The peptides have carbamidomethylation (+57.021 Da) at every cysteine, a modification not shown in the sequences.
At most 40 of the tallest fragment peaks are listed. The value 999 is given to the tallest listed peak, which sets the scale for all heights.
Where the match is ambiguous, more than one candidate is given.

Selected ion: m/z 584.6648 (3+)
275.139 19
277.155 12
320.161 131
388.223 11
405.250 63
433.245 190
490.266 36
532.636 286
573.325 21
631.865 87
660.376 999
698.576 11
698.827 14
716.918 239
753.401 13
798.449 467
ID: GVYLGVPTLVNQHGAVK (prob. 0.90)
Modified residues: none
Calculated mass: 1750.9730 Da
Share of listed intensity explained: 98%
Bond coverage: 5 of 16
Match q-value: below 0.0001
Taxon: Staphylococcus aureus
Measured neutral mass: 1750.973 Da
Order taken from the database: G1-V2, V6-V10, N11-K17
Matched peaks: YL internal = 277.155, b3 = 320.161, a4 = 405.250, b4 = 433.245, b5 = 490.266, y15^3 = 532.636, y11-H2O^2 = 573.325, y12^2 = 631.865, y13^2 = 660.376, y14^2 = 716.918, y7 = 753.401, y15^2 = 798.449

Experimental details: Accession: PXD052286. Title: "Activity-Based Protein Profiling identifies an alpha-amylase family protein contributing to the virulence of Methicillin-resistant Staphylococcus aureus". The sample material stems from Staphylococcus aureus. Conditions of this sample: strain: USA300 JE2; material: cells; medium: tryptic soy agar with 100 mM MgCl2; time: 24 h growth; extract: streptavidin enrichment of probe-labelled proteins. Digestion protease: trypsin. Mass spectrometer LTQ Orbitrap, fragmentation CID.